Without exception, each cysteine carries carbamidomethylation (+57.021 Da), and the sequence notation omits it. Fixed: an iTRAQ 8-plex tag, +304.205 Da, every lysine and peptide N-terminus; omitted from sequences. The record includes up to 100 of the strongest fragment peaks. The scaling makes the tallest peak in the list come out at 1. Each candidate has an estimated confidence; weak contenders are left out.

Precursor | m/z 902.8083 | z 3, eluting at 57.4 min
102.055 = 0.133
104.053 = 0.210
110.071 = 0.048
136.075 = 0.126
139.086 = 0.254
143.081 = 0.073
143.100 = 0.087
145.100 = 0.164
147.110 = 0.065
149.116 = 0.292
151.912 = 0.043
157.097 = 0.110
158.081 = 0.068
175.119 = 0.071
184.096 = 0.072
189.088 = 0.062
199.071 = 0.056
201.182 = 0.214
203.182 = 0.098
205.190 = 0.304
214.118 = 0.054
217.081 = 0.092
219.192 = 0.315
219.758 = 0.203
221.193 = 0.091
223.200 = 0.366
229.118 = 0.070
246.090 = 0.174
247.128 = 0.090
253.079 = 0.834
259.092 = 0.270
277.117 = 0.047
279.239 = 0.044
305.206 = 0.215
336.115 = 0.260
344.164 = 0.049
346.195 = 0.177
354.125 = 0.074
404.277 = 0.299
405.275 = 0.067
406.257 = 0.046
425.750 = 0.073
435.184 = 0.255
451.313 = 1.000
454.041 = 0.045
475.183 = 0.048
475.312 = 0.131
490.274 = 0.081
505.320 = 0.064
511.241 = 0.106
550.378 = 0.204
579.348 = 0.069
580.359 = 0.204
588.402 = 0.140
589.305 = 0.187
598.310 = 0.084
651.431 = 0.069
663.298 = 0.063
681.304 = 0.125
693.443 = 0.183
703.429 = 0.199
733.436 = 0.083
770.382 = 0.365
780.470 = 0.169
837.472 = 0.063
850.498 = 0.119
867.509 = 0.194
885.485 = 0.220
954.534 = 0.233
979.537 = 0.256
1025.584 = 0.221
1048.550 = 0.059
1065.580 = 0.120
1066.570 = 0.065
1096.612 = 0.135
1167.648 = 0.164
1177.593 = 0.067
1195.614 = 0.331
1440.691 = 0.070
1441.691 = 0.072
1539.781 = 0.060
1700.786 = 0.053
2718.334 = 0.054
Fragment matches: y1 +K at 451.313 | y2 +E at 580.359 | y3 +L at 693.443 | y4 +S at 780.470 | y5 +S at 867.509 | y6 +S at 954.534 | y7 +A at 1025.584 | y8 +A at 1096.612 | y9 +A at 1167.648 | b1 +V at 404.277 | b2 +A at 475.312 | b3 +L at 588.402 | b4 +D at 703.429 | b5 +F at 850.498 | b6 +E at 979.537 | b7 +S at 1066.570 | b8 +E at 1195.614 | b10 +MN at 1440.691 | b11 +V at 1539.781 | y5-17^2 at 425.750 | b7-18 at 1048.550 | b8-18 at 1177.593 | internal AAA at 214.118 | E immonium at 102.055 | M immonium at 104.053 | b10 iso1 at 1441.691
Peptide: VALDFESEMNVAAASSSLEK
Match confidence: 99%
Elemental formula: C103[13C]14H192N28[15N]2O40S
Bond coverage: 18 of 19
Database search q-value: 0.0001
Observed mass: 2705.403 Da
Termini: one end was not made by the enzyme

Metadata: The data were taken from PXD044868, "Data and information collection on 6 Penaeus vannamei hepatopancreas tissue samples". The sample was prepared from Penaeus vannamei. Sample details: material: hepatopancreas; treatment: white spot syndrome virus infection; time: 12 h post infection. The digest was prepared with trypsin. Instrument for these spectra: Q Exactive HF.